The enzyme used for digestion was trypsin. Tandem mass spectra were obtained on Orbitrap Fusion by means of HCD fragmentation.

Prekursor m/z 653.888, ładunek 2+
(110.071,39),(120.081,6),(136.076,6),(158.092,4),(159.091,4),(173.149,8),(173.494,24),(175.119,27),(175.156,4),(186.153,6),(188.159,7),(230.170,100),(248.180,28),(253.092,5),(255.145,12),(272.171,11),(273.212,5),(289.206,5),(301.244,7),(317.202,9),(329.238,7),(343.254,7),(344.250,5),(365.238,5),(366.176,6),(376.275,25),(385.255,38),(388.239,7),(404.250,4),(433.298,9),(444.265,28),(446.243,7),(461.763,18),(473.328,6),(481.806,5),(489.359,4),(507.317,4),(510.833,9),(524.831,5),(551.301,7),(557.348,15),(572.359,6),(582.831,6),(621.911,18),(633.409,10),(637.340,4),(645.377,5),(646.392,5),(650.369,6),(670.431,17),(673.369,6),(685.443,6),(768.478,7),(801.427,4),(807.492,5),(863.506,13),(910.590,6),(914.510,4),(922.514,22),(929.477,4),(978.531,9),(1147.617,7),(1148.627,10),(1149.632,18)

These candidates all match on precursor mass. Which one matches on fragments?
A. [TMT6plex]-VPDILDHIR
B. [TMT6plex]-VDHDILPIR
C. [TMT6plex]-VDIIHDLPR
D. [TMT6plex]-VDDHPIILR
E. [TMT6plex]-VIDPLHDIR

Answer: C, [TMT6plex]-VDIIHDLPR.

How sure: 99%
Peaks accounted for: immonium H at 110.07, y1-NH3 at 158.09, y1 at 175.12, whole tag at 230.17, y2-NH3 at 255.15, y2 at 272.17, a1 at 301.24, b1 at 329.24, internal IHD at 366.18, y3 at 385.26, b5++ at 404.25, b2 at 444.27, b6++ at 461.76, b3 at 557.35, y5 at 637.34, parent-NH3++ at 645.38, b4 at 670.43, b5 at 807.49, y7 at 863.51, b6 at 922.51, y8 at 978.53